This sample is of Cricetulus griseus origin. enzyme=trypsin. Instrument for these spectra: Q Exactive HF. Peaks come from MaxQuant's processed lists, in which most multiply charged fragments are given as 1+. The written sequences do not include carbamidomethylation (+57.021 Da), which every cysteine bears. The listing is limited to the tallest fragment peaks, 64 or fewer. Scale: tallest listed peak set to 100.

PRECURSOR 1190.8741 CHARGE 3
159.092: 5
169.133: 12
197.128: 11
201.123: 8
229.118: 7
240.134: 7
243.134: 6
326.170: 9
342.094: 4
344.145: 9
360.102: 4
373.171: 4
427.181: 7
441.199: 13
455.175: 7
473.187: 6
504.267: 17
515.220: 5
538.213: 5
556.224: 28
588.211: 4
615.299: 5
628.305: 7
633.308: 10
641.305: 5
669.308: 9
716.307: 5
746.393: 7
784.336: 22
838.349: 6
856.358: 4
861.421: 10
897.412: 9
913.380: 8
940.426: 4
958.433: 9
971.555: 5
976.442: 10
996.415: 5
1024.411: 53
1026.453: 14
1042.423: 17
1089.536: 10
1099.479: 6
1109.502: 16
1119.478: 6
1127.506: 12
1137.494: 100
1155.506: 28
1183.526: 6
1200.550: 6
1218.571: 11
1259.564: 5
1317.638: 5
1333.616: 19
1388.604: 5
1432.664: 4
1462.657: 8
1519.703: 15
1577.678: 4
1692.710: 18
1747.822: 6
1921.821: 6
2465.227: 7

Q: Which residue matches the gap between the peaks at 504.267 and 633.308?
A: The spacing of 129.041 matches glutamate (E), whose residue mass is 129.043.

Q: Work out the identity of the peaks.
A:
| m/z | ion |
|---|---|
| 504.267 | y4 |
| 633.308 | y5 +E |
| 746.393 | y6 +L |
| 861.421 | y7 +D |
| 976.442 | y8 +D |
| 1089.536 | y9 +L |
| 1218.571 | y10 +E |
| 1317.638 | y11 +V |
| 1432.664 | y12 +D |
| 1519.703 | y13 +S |
| 1747.822 | y15 +DL |
| 856.358 | b7 |
| 913.380 | b8 +G |
| 1042.423 | b9 +E |
| 1155.506 | b10 +L |
| 1026.453 | b18++ |
| 243.134 | y2-H2O |
| 615.299 | y5-H2O |
| 958.433 | y8-H2O |
| 1200.550 | y10-H2O |
| 838.349 | b7-H2O |
| 1024.411 | b9-H2O |
| 1137.494 | b10-H2O |
| 1333.616 | b12-H2O |
| 1462.657 | b13-H2O |
| 1577.678 | b14-H2O |
| 1692.710 | b15-H2O |
| 1921.821 | b17-NH3 |
| 1127.506 | a10 |
| 169.133 | internal PV-CO |
| 197.128 | internal PV |
| 201.123 | internal LS |
| 229.118 | internal VE |
| 326.170 | internal PVE |
| 342.094 | internal EDD-H2O |
| 344.145 | internal VED |
| 360.102 | internal EDD |
| 373.171 | internal EKD |
| 441.199 | internal PVED |
| 473.187 | internal EDDI |
| 556.224 | internal PVEDD |
| 669.308 | internal PVEDDI |
| 159.092 | Imm-W |

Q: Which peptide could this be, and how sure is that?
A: {"EPWDGRDGELPVEDDIDLSDVELDDLEKDEL": "99%"}

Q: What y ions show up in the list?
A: y4, y5, y6, y7, y8, y9, y10, y11, y12, y13 and y15.

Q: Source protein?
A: Protein disulfide-isomerase A6 (Pdia6, A0A8C2MCQ6), residues 415 to 445 (shared; other genes: 1).